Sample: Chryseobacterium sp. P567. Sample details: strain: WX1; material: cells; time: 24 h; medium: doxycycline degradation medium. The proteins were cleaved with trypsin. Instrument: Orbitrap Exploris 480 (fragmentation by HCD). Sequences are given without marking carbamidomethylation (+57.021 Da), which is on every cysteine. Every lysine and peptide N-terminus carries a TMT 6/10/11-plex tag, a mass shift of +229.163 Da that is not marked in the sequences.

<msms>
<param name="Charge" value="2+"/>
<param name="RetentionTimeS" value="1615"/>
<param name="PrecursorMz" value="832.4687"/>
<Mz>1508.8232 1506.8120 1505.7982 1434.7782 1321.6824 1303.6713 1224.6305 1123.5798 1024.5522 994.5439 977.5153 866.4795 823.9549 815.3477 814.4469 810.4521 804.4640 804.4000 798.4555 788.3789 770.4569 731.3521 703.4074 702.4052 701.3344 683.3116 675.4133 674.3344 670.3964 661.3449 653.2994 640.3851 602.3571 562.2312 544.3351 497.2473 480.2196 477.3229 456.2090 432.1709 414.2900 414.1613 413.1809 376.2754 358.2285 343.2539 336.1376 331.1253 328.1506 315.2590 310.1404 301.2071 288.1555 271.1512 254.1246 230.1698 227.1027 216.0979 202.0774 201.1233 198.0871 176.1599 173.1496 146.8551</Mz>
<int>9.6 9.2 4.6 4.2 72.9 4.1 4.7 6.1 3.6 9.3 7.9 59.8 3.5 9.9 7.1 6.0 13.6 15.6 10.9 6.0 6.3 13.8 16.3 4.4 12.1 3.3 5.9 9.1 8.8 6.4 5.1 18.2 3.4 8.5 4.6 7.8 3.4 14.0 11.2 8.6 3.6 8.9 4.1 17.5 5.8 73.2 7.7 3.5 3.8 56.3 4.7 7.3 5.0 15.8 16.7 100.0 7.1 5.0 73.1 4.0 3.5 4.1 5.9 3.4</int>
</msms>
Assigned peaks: 227.10 internal PE | 230.17 tag ion | 310.14 internal PTE-18 | 315.26 a(1) | 328.15 internal PTE | 343.25 b(1) | 376.28 y(1) | 456.21 internal PTEQ | 477.32 y(2) | 640.39 y(3) | 661.34 y(9)(2+) | 670.40 b(4) | 770.46 a(5) | 798.46 b(5) | 823.95 precursor-17(2+) | 866.48 y(5) | 977.52 y(6)-17 | 994.54 y(6) | 1024.55 b(7) | 1123.58 y(7) | 1224.63 y(8) | 1303.67 y(9)-18 | 1321.68 y(9)
Shortlist: {"IPTEQPEYTK": "possible", "LPTEQPEYTK": "unlikely"}
Mass alone cannot separate the I and L versions.
Precursor neutral mass: 1662.923 Da